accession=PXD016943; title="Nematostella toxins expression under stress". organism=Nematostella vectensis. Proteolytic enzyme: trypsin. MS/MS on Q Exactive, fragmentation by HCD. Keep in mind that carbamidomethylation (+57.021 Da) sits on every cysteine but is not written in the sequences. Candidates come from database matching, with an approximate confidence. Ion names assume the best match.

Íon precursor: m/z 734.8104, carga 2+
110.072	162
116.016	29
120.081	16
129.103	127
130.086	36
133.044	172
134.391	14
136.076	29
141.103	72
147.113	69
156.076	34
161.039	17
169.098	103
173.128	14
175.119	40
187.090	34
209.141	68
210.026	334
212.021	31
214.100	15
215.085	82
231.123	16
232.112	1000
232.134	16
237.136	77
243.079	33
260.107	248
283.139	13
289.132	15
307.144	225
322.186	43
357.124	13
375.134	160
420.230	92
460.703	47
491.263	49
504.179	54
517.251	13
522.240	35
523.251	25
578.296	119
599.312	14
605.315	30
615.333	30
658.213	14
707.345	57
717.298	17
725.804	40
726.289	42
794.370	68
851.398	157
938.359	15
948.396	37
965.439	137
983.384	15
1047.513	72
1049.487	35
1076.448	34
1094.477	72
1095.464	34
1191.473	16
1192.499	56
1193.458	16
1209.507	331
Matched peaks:
ion	m/z
y1-H2O	129.103
y1-NH3	130.086
a1	133.044
y1	147.113
a2	232.112
b2	260.107
y2-H2O	289.132
y2	307.144
b3-H2O	357.124
b3	375.134
y3	420.230
y4	491.263
b4	504.179
y5	578.296
b6-NH3	658.213
y6	707.345
precursor-H2O++	725.804
precursor-NH3++	726.289
y7	794.370
y8	851.398
y9-NH3	948.396
y9	965.439
y10-H2O	1076.448
y10	1094.477
y11-H2O	1191.473
y11-NH3	1192.499
y11	1209.507
What it could be:
1. CVDENGSESALCK (99%)
Modifications: only the fixed ones
Molecular formula: C56H93N17O25S2
Backbone bonds with an ion: 11 of 12